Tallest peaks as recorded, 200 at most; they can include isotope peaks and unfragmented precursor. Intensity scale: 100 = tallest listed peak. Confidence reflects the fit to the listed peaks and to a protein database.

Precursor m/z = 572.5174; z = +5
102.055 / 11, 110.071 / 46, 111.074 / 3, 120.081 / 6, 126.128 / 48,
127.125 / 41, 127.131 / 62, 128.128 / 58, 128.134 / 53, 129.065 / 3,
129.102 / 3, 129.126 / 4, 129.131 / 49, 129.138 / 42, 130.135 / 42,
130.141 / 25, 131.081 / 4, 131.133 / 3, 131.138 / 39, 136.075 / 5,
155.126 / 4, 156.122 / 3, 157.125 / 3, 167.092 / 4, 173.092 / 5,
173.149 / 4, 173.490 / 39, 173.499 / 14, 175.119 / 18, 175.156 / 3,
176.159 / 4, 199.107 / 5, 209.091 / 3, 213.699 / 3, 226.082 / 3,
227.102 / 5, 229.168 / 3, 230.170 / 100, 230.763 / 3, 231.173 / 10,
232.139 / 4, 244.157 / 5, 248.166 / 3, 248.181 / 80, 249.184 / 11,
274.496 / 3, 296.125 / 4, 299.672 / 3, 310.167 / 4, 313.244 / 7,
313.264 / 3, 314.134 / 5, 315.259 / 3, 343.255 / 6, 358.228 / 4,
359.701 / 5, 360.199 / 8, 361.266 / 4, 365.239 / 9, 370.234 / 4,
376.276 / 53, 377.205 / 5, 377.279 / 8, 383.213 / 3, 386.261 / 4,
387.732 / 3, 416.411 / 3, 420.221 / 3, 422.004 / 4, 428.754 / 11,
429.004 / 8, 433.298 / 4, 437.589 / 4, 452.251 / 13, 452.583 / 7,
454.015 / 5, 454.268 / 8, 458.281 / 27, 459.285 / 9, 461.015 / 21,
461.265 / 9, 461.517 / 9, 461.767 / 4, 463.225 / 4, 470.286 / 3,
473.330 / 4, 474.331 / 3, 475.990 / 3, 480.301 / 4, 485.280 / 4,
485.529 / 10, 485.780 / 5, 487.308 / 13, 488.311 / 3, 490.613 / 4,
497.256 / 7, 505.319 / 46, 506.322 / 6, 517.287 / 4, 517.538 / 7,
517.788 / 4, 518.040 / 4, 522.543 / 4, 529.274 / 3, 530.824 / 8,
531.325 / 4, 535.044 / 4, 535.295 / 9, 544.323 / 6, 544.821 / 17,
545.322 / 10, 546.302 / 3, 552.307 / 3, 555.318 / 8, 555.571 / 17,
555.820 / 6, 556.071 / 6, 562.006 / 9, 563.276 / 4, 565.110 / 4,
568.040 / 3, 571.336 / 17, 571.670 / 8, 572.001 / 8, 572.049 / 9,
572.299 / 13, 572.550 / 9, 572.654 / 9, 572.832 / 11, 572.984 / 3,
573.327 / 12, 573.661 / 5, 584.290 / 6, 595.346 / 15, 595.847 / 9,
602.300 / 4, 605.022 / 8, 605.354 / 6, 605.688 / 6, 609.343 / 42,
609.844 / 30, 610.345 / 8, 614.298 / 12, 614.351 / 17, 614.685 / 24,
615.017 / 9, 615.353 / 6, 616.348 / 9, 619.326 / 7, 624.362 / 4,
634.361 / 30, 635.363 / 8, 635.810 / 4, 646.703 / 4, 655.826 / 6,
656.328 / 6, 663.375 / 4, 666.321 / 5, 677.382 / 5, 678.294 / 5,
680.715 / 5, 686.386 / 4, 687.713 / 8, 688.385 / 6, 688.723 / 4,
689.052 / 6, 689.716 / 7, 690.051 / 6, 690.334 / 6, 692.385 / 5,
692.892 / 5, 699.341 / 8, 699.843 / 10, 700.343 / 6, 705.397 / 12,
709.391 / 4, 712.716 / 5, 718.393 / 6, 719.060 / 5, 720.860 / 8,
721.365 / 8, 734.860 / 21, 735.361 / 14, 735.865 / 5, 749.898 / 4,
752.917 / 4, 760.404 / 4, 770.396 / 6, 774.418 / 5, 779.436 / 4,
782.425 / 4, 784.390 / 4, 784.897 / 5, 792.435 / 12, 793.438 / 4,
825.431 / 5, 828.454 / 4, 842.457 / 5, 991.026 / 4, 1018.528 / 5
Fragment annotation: [(102.06, "immonium E"), (110.07, "immonium H"), (111.07, "immonium H M+1"), (126.13, "reporter ion"), (127.13, "reporter ion"), (127.13, "reporter ion"), (128.13, "reporter ion"), (128.13, "reporter ion"), (129.13, "reporter ion"), (129.13, "reporter ion"), (129.14, "reporter ion"), (130.14, "reporter ion"), (130.14, "reporter ion"), (131.13, "reporter ion"), (131.14, "reporter ion"), (230.17, "whole tag"), (231.17, "whole tag M+1"), (244.16, "y2-18(2+)"), (296.13, "int. PES-18"), (314.13, "int. PES"), (315.26, "a1"), (343.26, "b1"), (376.28, "y1"), (377.28, "y1 M+1"), (452.25, "b8(3+)"), (452.58, "b8(3+) M+1"), (458.28, "b2"), (459.29, "b2 M+1"), (480.30, "b5(2+)"), (487.31, "y2-18"), (488.31, "y2-18 M+1"), (505.32, "y2"), (506.32, "y2 M+1"), (544.82, "b6(2+)"), (545.32, "b6(2+) M+1"), (609.34, "b7(2+)"), (609.84, "b7(2+) M+1"), (610.35, "b7(2+) M+2"), (614.35, "b10(3+)"), (614.69, "b10(3+) M+1"), (615.02, "b10(3+) M+2"), (615.35, "b10(3+) M+3"), (616.35, "y3-18"), (634.36, "y3"), (635.36, "y3 M+1"), (646.70, "b11(3+)"), (689.72, "b12(3+)"), (690.05, "b12(3+) M+1"), (705.40, "y4"), (752.92, "y9(2+)"), (774.42, "y5-18"), (792.44, "y5"), (793.44, "y5 M+1"), (1018.53, "y7")]
Suggested sequence: [+229.1629]-IN[+0.9840]SK[+229.1629]GEEHK[+229.1629]EPESAEEK[+229.1629] (confidence 0.98)
Monoisotopic mass: 2857.5481 Da; Share of listed intensity explained: 53%; Cleavages seen: 13 of 16; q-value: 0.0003; Measured neutral mass: 2857.551 Da; Order taken from the database: S3-G5, K9-E10

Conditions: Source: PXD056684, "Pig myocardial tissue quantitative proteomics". The sample is from Sus scrofa domesticus. Experimental condition: strain: Large White; material: myocardial tissue. Digest: trypsin. Instrument: Orbitrap Fusion, HCD.